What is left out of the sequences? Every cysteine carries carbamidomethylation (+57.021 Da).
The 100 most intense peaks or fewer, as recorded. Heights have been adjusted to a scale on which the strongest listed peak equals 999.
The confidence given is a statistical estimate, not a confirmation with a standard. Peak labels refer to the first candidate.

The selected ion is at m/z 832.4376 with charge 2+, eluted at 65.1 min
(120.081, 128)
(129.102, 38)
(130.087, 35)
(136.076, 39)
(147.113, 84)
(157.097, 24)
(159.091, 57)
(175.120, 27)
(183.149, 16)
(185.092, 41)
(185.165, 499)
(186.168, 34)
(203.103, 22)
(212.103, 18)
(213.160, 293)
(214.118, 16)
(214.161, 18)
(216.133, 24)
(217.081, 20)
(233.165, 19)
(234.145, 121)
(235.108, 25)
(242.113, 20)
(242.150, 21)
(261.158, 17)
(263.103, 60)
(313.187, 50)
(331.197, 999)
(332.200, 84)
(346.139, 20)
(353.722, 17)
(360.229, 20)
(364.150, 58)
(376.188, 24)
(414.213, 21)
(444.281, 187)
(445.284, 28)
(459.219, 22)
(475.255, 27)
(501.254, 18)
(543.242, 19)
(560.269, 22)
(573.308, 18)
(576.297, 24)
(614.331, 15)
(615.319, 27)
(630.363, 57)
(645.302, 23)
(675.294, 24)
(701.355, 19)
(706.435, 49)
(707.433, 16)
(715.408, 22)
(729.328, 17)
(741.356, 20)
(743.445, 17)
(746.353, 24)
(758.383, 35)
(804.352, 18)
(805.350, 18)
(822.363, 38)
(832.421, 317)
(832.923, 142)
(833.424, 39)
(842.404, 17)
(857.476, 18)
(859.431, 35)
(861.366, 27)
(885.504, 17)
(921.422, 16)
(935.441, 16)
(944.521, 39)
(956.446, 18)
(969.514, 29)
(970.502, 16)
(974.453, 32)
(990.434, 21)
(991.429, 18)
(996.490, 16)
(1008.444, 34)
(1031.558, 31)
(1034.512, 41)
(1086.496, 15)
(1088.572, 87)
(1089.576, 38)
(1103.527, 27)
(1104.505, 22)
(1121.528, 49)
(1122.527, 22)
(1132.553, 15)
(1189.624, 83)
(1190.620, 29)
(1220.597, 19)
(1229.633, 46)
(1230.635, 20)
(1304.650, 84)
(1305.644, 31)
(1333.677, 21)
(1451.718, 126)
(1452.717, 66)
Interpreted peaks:
- 147.113: y1
- 234.145: y2
- 331.197: y3
- 444.281: y4
- 630.363: y5
- 743.445: y6
- 944.521: y8
- 1031.558: y9
- 1088.572: y10
- 1189.624: y11
- 1304.650: y12
- 1451.718: y13
- 213.160: b2
- 360.229: b3
- 475.255: b4
- 576.297: b5
- 1034.512: b10
- 1220.597: b11
- 1333.677: b12
- 129.102: y1-H2O
- 130.087: y1-NH3
- 216.133: y2-H2O
- 313.187: y3-H2O
- 615.319: b6-H2O
- 185.165: a2
- 157.097: int(PS-CO)
- 185.092: int(PS)
- 217.081: int(DT)
- 233.165: int(IF-CO)
- 235.108: int(FD-CO)
- 261.158: int(IF)
- 263.103: int(FD)
- 346.139: int(FDT-H2O)
- 364.150: int(FDT)
- 376.188: int(IFD)
- 414.213: int(NLW)
- 120.081: immonium F
- 159.091: immonium W
- 186.168: a2 isotope
- 214.161: b2 isotope
- 332.200: y3 isotope
- 445.284: y4 isotope
- 1089.576: y10 isotope
- 1190.620: y11 isotope
- 1305.644: y12 isotope
- 1452.717: y13 isotope
Matches: {"VIFDTGSSNLWIPSK": 0.99}
Mods: none | Molecular formula: C77H118N18O23 | Species: Psylliodes chrysocephalus | Residues the ladder does not order: V1-I2, S8-N9

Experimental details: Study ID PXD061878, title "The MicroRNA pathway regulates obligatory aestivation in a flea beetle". Sample origin: Psylliodes chrysocephalus. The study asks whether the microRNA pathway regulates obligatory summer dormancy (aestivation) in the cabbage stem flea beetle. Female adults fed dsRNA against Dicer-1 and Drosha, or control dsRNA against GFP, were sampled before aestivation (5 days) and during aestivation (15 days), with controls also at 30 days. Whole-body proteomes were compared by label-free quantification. The sample: material: whole body, adult females (pool of 4). The sample was digested using trypsin. Spectra were recorded on Q Exactive using HCD fragmentation.